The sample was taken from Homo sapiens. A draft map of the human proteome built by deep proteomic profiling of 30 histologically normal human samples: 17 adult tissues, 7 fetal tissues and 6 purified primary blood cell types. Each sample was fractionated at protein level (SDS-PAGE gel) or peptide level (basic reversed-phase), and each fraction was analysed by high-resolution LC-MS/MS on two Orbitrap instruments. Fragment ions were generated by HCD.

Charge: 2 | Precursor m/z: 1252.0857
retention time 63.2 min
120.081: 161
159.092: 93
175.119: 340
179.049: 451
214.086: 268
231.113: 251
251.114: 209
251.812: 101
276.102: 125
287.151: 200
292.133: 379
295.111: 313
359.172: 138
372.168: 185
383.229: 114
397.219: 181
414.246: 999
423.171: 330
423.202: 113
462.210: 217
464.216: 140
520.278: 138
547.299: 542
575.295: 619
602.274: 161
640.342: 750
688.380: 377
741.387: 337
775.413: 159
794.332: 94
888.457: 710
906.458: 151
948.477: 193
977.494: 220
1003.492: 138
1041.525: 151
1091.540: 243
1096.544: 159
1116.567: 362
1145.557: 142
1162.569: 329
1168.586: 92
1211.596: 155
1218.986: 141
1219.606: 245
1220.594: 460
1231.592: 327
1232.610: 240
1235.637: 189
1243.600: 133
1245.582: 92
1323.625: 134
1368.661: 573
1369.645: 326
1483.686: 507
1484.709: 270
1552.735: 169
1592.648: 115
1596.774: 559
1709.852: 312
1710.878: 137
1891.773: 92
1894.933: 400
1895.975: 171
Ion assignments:
175.119 → y(1)+ +R
414.246 → y(4)+ +PAA
640.342 → y(6)+ +PE
741.387 → y(7)+ +T
888.457 → y(8)+ +F
1003.492 → y(9)+ +D
1116.567 → y(10)+ +L
1231.592 → y(11)+ +D
1368.661 → y(12)+ +H
1483.686 → y(13)+ +D
1596.774 → y(14)+ +L
1709.852 → y(15)+ +L
1894.933 → y(17)+ +GQ
295.111 → b(2)+ +FM[Oxidation]
423.171 → b(3)+ +Q
794.332 → b(6)+ +WGQ
397.219 → y(4)-NH3+
231.113 → b(2)-CH4SO+
359.172 → b(3)-CH4SO+
602.274 → b(5)-CH4SO+
276.102 → int M[Oxidation]Q
372.168 → int QWG
120.081 → F immonium
159.092 → W immonium
Putative peptide: FM[Oxidation]QWGQLLDHDLDFTPEPAAR
Posterior probability: 0.99
Competing matches: n/a
Modified residues: oxidation on M2
Chemical formula: C113H163N29O34S
Theoretical neutral mass: 2502.1638 Da
Precursor error: -2.8 ppm
Explained intensity: 49%
Cleavages seen: 15 of 20
From protein: Myeloperoxidase (MPO, P05164)
Protein positions: 252-272
Measured neutral mass: 2502.157 Da
Order taken from the database: F1-M2, G5-Q6, P16-E17, P18-A20